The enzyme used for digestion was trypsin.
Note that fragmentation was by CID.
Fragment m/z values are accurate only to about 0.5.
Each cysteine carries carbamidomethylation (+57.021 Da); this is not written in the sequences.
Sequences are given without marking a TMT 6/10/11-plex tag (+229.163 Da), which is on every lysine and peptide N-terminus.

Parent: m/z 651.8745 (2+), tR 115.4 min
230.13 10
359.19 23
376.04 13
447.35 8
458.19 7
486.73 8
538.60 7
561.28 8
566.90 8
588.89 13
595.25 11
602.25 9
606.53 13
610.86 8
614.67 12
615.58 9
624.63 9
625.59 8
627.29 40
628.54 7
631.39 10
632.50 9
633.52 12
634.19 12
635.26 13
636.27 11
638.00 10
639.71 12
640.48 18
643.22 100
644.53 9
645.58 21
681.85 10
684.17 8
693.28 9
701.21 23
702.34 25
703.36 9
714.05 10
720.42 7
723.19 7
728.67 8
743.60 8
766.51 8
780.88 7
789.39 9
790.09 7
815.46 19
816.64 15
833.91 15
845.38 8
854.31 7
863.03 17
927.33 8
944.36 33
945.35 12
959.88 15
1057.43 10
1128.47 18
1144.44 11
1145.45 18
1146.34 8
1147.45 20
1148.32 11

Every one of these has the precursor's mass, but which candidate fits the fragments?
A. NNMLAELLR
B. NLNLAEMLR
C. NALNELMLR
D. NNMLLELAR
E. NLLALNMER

D, peptide NNMLLELAR.

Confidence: firm
Ions assigned:
| m/z | ion |
|---|---|
| 359.19 | y3 |
| 458.19 | b2 |
| 561.28 | a3 |
| 643.22 | prec-H2O^2 |
| 684.17 | b4-H2O |
| 702.34 | b4 |
| 703.36 | b4 isotope |
| 815.46 | b5 |
| 845.38 | y7 |
| 927.33 | b6-NH3 |
| 944.36 | b6 |
| 945.35 | b6 isotope |
| 1057.43 | b7 |
| 1128.47 | b8 |